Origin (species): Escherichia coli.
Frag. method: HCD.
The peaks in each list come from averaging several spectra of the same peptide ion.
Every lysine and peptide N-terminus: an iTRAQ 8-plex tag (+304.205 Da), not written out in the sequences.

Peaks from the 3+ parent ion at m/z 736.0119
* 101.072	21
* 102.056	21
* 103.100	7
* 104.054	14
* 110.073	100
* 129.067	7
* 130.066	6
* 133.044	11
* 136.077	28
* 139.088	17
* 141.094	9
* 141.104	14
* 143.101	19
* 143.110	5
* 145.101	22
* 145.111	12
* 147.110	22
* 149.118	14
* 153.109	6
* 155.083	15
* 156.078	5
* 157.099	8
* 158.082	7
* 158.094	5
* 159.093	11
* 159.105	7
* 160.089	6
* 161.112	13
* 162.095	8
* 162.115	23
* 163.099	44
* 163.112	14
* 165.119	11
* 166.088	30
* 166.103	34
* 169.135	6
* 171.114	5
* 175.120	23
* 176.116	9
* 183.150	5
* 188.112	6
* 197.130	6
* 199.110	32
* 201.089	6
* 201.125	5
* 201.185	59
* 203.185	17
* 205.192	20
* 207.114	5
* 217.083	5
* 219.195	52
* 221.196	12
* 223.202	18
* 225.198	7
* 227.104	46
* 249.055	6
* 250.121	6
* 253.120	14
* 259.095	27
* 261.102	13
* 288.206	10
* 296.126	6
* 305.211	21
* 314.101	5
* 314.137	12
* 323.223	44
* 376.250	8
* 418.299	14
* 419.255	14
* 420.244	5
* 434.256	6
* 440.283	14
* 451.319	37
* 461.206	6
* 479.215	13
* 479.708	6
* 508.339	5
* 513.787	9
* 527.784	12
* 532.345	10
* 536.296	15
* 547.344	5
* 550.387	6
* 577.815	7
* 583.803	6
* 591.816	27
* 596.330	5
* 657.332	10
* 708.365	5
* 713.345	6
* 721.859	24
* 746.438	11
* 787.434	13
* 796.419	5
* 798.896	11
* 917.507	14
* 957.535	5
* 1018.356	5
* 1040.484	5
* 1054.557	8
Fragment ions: y1 +F at 166.088, y2 +S at 253.120, y4 +PE at 479.215, b1 +N at 419.255, b2 +I at 532.345, b4 +VD at 746.438, b6 +GN at 917.507, b7 +H at 1054.557, b7²⁺ at 527.784, b8²⁺ +Q at 591.816, b9²⁺ +M at 657.332, b10²⁺ +E at 721.859, b12²⁺ +PG at 798.896, y4-H2O at 461.206, b10-NH3²⁺ at 713.345, int(PES-H2O) at 296.126, int(PES) at 314.137, imm. Q at 101.072, imm. E at 102.056, imm. M at 104.054, imm. H at 110.073, cleaved tag at 305.211
Top candidate: NIVDGNHQMEPGMPESF
Certainty: confident
Mods: only the fixed ones | Calculated monoisotopic mass: 2205.0137 Da | Share of listed intensity explained: 28% | Bond coverage: 12 of 16 | Protein's organism: Escherichia coli